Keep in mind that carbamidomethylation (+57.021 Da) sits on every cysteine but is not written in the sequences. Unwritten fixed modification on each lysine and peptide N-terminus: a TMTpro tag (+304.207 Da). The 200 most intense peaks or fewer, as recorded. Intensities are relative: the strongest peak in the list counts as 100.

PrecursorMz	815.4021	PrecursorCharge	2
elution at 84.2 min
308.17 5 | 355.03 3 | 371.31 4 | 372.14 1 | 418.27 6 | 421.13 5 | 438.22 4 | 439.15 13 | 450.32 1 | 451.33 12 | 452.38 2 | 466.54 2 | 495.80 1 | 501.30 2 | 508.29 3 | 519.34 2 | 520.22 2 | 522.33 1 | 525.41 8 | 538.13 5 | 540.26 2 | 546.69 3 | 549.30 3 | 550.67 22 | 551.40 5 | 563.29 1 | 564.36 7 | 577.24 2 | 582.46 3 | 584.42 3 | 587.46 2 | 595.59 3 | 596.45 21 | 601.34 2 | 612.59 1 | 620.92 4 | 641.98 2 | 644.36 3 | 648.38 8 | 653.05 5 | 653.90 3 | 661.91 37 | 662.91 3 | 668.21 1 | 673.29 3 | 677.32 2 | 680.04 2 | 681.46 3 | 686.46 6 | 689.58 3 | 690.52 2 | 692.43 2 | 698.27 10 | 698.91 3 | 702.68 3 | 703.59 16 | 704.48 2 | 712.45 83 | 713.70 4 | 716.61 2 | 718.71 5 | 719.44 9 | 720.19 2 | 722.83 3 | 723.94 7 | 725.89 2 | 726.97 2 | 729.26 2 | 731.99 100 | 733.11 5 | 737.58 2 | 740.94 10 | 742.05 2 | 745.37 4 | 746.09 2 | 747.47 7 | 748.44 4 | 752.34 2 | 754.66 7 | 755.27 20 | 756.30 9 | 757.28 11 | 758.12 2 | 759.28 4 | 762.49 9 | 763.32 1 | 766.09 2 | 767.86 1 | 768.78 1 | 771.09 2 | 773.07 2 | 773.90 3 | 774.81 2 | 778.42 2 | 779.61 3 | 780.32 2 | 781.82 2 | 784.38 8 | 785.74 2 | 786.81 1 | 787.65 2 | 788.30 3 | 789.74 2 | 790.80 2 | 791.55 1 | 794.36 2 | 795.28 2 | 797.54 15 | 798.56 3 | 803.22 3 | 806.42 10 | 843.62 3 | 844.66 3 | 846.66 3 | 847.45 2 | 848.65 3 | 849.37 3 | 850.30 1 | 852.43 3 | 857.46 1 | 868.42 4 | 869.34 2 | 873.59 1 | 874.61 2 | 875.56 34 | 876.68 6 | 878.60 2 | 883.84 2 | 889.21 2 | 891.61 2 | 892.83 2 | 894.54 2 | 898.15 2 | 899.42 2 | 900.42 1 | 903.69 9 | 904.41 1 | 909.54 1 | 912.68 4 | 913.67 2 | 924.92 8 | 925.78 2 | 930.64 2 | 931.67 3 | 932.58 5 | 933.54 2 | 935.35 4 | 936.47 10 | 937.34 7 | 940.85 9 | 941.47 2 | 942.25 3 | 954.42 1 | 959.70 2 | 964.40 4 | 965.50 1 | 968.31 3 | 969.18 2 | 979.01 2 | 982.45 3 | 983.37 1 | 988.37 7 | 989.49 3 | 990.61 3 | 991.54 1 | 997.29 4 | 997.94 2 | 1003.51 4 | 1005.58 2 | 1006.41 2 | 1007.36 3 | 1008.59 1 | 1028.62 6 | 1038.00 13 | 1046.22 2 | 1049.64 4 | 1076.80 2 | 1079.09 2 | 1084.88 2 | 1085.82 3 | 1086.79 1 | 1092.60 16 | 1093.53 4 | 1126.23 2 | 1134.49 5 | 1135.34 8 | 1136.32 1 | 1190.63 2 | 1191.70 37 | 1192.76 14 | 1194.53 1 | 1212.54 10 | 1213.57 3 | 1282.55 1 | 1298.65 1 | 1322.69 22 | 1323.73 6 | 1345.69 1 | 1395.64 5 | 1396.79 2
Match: ITENIGCVMTGM
Conf.: confident, 99%
Alternative assignments: none found
Modified residues: only the fixed ones
Error: -0.0 ppm
Bonds covered: 8 of 11
Protein match: Proteasome subunit alpha type-6 (PSMA6, P60900)
Residues: 72-83
Species: Homo sapiens
Order taken from the database: T2-E3, T10-M12
Identified fragments: b8 at 1191.70, b5 at 875.56, b9 at 1322.69, y7 at 755.27, b7 at 1092.60, b8+i at 1192.76, y4 at 439.15, y6 at 698.27, y11 at 1212.54, parent-H2O(2+) at 806.42, b4 at 762.49, y7+i at 756.30, b3 at 648.38, b5+i at 876.68, b9+i at 1323.73, b1 at 418.27, y3 at 308.17, b6 at 932.58, y8 at 868.42, b4-NH3 at 745.37, y9-H2O at 964.40, y11+i at 1213.57, y9 at 982.45, b2-H2O at 501.30, y8+i at 869.34, b6+i at 933.54, y5-H2O at 520.22, b4+i at 763.32, y9+i at 983.37, y9-H2O+i at 965.50

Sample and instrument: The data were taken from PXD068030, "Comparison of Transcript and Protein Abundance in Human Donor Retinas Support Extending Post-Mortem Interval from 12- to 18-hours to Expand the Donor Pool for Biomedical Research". The specimen is from Homo sapiens. Retina punches were lysed in SDS/TEAB by bead beating and sonication, then S-Trap trypsin digested and TMTpro 16-plex labelled. The mixture was split into 20 online high-pH fractions, then run on low-pH 140-min RP LC on an Orbitrap Eclipse with SPS-MS3. The proteins underwent trypsin digestion. The fragmentation method was CID, and the measurements were made on Orbitrap Eclipse. Fragment m/z values are accurate only to about 0.5.